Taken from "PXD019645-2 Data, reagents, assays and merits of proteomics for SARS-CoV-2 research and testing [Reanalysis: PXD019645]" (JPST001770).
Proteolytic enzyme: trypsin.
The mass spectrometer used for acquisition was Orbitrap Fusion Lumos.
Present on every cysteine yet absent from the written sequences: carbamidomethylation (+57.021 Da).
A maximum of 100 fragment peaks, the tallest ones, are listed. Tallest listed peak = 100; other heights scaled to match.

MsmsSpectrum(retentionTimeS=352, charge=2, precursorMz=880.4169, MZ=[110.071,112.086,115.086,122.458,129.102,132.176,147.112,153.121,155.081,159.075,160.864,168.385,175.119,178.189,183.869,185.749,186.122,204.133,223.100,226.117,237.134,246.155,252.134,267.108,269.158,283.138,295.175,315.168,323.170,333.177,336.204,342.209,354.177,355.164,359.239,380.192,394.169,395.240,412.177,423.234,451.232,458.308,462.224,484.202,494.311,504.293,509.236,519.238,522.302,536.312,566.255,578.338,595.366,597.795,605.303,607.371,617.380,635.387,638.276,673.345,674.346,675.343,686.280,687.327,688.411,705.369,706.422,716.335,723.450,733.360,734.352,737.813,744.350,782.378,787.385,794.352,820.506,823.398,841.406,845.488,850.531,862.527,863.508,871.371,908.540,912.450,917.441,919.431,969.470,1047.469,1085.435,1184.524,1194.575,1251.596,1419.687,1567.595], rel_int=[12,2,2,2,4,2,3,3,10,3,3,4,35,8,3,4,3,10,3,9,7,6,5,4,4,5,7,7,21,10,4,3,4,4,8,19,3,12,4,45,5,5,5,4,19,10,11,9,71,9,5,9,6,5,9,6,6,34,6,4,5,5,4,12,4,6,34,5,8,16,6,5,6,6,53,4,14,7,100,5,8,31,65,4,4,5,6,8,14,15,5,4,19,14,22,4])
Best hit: GEPGPAGPQGAPGPAGEEGK, probability 99%
Bonds covered: 14 of 19
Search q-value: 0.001
Measured neutral mass: 1758.819 Da
Identified fragments: 841.406 = y9; 787.385 = y18^2+; 1419.687 = y16; 323.170 = internal PGPA; 380.192 = internal PGPAG; 1194.575 = y13; 1251.596 = y14; 969.470 = y11; 687.327 = y7; 509.236 = b6; 333.177 = y3; 204.133 = y2; 519.238 = y5; 226.117 = internal GPA; 919.431 = b11; 823.398 = y9-H2O; 315.168 = y3-H2O; 744.350 = y8; 597.795 = y13^2+; 283.138 = internal GPQ; 252.134 = internal PGP; 451.232 = internal PAGPQ; 912.450 = y10; 566.255 = b7; 462.224 = y4; 355.164 = internal PAGE; 484.202 = internal PAGEE; 129.102 = y1-H2O; 354.177 = internal AGPQ; 147.112 = y1; 159.075 = a2; 186.122 = y2-H2O